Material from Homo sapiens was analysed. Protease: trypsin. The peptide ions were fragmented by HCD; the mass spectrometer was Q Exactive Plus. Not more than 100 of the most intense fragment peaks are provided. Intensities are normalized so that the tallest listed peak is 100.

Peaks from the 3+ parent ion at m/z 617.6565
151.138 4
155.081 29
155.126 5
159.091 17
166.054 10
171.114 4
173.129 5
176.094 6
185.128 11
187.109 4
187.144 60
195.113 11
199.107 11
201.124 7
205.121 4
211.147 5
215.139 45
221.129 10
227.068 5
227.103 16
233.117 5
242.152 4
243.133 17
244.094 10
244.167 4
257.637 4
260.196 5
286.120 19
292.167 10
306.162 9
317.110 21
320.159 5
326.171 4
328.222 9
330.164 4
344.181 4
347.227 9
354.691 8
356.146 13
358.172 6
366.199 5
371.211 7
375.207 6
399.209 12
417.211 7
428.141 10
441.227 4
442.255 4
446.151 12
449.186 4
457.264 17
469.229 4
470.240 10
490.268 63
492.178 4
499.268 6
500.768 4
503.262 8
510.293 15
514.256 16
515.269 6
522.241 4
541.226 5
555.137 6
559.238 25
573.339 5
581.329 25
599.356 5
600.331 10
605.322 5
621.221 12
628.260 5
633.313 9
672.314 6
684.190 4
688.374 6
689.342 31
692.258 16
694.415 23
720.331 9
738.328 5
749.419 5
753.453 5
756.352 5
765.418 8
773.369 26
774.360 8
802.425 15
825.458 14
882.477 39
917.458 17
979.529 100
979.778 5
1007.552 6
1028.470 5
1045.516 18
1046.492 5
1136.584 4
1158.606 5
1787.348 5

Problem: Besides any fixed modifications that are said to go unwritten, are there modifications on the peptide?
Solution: No, none to report.

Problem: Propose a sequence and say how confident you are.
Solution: TILESNDVPGMLAYSLK [99%]

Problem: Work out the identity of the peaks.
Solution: y9 = 979.529 | y9++ = 490.268 | a2 = 187.144 | b2 = 215.139 | y8 = 882.477 | y13-NH3++ = 689.342 | internal PG = 155.081 | b7 = 773.369 | y5 = 581.329 | y6 = 694.415 | internal SND = 317.110 | internal PGM = 286.120 | b4 = 457.264 | internal LE = 243.133 | y4 = 510.293 | y7 = 825.458 | internal PGML = 399.209 | internal ESND = 446.151 | internal LA = 185.128 | internal PGMLA = 470.240 | b3 = 328.222 | y3 = 347.227 | internal SL = 201.124 | internal SL-CO = 173.129 | y2 = 260.196 | internal LES = 330.164

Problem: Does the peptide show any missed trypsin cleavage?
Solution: Zero.

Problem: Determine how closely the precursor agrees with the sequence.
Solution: The mass error is -1.0 ppm, as the calculated m/z is 617.6571.

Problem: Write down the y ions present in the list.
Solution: y2, y3, y4, y5, y6, y7, y8 and y9.